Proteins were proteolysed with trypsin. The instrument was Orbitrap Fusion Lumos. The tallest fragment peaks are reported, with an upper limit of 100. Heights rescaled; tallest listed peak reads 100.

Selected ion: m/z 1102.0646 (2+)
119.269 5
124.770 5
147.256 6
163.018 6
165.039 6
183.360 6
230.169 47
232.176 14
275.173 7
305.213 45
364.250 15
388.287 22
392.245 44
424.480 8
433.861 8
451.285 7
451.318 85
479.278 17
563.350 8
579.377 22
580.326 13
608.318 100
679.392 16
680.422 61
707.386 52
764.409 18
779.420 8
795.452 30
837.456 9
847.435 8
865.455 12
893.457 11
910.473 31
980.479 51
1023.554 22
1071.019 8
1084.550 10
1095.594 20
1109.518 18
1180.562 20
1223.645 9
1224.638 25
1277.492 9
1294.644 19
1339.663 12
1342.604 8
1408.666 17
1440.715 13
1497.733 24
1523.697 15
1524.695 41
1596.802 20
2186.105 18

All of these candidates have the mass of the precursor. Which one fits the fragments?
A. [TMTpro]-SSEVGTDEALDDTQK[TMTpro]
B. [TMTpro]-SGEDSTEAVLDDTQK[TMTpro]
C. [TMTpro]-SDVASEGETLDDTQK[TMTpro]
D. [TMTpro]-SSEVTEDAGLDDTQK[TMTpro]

Option A, [TMTpro]-SSEVGTDEALDDTQK[TMTpro].

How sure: 99%
Matched peaks: 305.213 -> intact tag, 364.250 -> a1, 392.245 -> b1, 451.285 -> a2, 451.318 -> y1, 479.278 -> b2, 579.377 -> y2, 580.326 -> a3, 608.318 -> b3, 679.392 -> a4, 680.422 -> y3, 707.386 -> b4, 764.409 -> b5, 795.452 -> y4, 837.456 -> a6, 847.435 -> b6-H2O, 865.455 -> b6, 893.457 -> y5-NH3, 910.473 -> y5, 980.479 -> b7, 1023.554 -> y6, 1109.518 -> b8, 1180.562 -> b9, 1223.645 -> y8, 1408.666 -> b11, 1523.697 -> b12